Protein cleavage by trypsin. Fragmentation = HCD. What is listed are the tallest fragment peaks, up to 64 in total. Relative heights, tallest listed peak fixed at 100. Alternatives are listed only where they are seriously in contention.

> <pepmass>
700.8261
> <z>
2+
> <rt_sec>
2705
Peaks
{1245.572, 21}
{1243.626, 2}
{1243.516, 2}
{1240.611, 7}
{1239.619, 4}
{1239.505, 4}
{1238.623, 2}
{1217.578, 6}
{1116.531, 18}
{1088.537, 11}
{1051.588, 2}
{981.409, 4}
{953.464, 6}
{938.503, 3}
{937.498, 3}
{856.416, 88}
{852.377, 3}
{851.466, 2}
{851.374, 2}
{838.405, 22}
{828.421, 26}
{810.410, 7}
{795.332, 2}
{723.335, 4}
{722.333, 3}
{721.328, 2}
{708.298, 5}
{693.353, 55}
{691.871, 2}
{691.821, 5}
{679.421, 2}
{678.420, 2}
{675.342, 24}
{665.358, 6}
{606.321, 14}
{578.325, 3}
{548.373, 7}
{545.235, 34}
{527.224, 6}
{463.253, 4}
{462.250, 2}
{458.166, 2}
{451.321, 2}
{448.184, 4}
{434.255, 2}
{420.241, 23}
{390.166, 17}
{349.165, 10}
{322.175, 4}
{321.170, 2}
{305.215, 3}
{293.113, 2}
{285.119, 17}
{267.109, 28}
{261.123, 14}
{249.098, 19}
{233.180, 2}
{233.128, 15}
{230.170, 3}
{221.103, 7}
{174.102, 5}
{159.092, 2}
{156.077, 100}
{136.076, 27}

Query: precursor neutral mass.
1399.638 Da [(m/z − 1.00728) × 2].

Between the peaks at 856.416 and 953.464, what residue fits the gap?
Taking the difference yields 97.048, in agreement with proline (P), residue mass 97.053.

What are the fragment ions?
156.077 [y1 +H], 285.119 [y2 +E], 448.184 [y3 +Y], 545.235 [y4 +P], 708.298 [y5 +Y], 795.332 [y6 +S], 981.409 [y7 +W], 420.241 [b1 +[+304.2071]-D], 606.321 [b2 +W], 693.353 [b3 +S], 856.416 [b4 +Y], 953.464 [b5 +P], 1116.531 [b6 +Y], 1245.572 [b7 +E], 267.109 [y2-H2O], 527.224 [y4-H2O], 675.342 [b3-H2O], 838.405 [b4-H2O], 578.325 [a2], 665.358 [a3], 828.421 [a4], 1088.537 [a6], 1217.578 [a7], 691.821 [prec-H2O++], 233.128 [int. YP-CO], 261.123 [int. YP], 293.113 [int. YE], 390.166 [int. PYE], 136.076 [imm(Y)], 159.092 [imm(W)], 305.215 [cleaved tag]

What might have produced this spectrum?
{"[+304.2071]-DWSYPYEH": "99%"}